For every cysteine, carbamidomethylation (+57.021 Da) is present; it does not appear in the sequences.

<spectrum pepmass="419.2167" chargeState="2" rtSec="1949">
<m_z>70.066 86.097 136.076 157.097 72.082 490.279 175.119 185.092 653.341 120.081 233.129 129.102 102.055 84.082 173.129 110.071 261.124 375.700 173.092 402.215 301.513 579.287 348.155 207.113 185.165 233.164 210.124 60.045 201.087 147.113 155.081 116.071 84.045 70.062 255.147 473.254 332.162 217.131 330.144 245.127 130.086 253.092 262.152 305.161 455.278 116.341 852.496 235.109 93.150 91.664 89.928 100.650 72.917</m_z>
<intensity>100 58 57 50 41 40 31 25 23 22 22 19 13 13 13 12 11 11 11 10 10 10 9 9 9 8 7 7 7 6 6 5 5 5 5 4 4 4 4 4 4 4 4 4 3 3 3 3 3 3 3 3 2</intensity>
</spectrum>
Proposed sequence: SPYAPFR
How sure: probable, 90%
Monoisotopic mass: 836.4181 Da; Precursor error: +0.9 ppm; Explained intensity: 60%; Bond coverage: 4 of 6; Observed mass: 836.419 Da
Ions assigned:
mz,ion
60.045,a(1)
70.066,immonium P
120.081,immonium F
136.076,immonium Y
157.097,a(2)
175.119,y(1)
185.092,b(2)
207.113,int YA-CO
233.129,int PY-CO
235.109,int YA
245.127,int PF
261.124,int PY
305.161,y(2)-NH3
330.144,b(3)-H2O
332.162,int PYA
348.155,b(3)
375.700,y(6)++
402.215,y(3)-NH3
473.254,y(4)-NH3
490.279,y(4)
653.341,y(5)

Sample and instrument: The specimen is from Streptomyces peucetius subsp. caesius. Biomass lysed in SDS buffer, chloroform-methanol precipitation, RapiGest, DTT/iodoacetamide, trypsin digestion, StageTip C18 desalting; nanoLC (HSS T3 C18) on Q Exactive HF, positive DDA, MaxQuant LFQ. Protease used: trypsin. How were the spectra acquired? On Q Exactive HF, using HCD.